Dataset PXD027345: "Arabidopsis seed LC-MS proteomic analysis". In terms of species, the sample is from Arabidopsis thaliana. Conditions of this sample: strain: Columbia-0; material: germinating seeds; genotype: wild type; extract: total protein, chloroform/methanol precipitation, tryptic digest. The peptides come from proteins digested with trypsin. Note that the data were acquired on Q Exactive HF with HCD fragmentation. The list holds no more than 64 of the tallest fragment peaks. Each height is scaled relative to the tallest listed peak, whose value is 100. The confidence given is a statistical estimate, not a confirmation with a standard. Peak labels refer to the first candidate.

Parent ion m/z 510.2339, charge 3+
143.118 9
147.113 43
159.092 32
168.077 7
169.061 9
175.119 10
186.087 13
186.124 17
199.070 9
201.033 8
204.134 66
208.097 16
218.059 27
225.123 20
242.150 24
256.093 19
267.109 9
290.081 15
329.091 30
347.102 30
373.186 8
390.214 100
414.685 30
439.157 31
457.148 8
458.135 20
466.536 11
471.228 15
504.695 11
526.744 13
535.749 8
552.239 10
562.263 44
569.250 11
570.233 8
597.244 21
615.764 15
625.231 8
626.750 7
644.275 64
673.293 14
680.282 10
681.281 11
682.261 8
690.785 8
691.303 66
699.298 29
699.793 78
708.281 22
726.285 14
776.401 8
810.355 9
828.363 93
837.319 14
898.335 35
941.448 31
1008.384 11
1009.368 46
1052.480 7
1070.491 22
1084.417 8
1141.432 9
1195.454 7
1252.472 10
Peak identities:
147.113 y1
159.092 Imm-W
186.087 int QG
186.124 y2-H2O
204.134 y2
218.059 int GC(cam)
225.123 b2-NH3
242.150 b2
267.109 int HE
290.081 int C(cam)E
329.091 int GC(cam)E-H2O
347.102 int GC(cam)E
373.186 y3-NH3
390.214 y3
414.685 y7 2+
439.157 int HEGD
471.228 y8 2+
526.744 y9-H2O 2+
535.749 y9 2+
562.263 y5
615.764 y10 2+
644.275 y11 2+
673.293 y6-H2O
691.303 y6
699.298 y12-H2O 2+
699.793 y12-NH3 2+
810.355 y7-H2O
828.363 y7
941.448 y8
1052.480 y9-H2O
1070.491 y9
Likeliest peptide: IQGC(cam)ELHEGDWGK (prob. 0.99)
Chemical formula: C65H97N19O22S
Calculated monoisotopic mass: 1527.6776 Da
Precursor error: +1.5 ppm
Explained intensity: 70%
Order not shown by the fragments: I1-Q2, G9-D10